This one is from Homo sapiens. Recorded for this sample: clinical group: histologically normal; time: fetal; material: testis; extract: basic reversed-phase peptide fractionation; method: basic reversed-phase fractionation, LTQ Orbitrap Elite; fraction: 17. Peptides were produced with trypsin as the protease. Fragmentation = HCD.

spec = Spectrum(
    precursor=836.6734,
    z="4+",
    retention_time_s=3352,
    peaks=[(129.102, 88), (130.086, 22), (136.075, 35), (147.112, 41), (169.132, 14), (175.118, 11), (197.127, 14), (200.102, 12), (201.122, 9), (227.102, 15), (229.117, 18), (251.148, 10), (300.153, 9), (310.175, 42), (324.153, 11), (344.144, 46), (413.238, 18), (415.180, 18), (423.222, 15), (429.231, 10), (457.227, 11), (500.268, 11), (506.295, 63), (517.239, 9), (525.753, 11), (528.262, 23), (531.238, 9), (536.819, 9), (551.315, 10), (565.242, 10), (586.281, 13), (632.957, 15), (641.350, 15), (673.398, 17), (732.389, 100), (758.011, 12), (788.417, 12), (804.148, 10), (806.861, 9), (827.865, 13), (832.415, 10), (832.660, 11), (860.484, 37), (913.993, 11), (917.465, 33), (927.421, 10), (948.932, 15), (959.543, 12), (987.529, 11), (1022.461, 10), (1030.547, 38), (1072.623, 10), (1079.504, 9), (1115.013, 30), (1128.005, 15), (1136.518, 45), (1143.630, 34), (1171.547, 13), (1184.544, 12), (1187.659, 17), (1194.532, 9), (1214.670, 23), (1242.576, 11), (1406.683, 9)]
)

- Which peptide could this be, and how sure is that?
  (carb)-AQGHGAKGDNVYEFHLEFLDLVKPEPVYK
Estimated probability: 99%

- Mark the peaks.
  {"129.102": "y_1-H2O", "130.086": "y_1-NH3", "136.075": "imm. Y", "147.112": "y_1", "169.132": "PV-CO internal", "197.127": "PV internal", "201.122": "LD-CO internal", "227.102": "PE internal", "229.117": "LD internal", "251.148": "HL internal", "310.175": "y_2", "324.153": "PEP internal", "423.222": "PEPV internal", "506.295": "y_4", "531.238": "b_11-NH3^2+", "536.819": "y_9^2+", "565.242": "b_6", "586.281": "PEPVY internal", "632.957": "b_17^3+", "732.389": "y_6", "758.011": "b_20^3+", "827.865": "b_15^2+", "832.415": "precursor-NH3^4+", "832.660": "precursor-NH3^4+ iso1", "860.484": "y_7", "913.993": "y_15^2+", "948.932": "b_17^2+", "959.543": "y_8", "987.529": "y_16^2+", "1022.461": "b_18^2+", "1072.623": "y_9", "1128.005": "b_20-NH3^2+", "1136.518": "b_20^2+", "1184.544": "b_21-NH3^2+", "1187.659": "y_10", "1242.576": "b_22^2+"}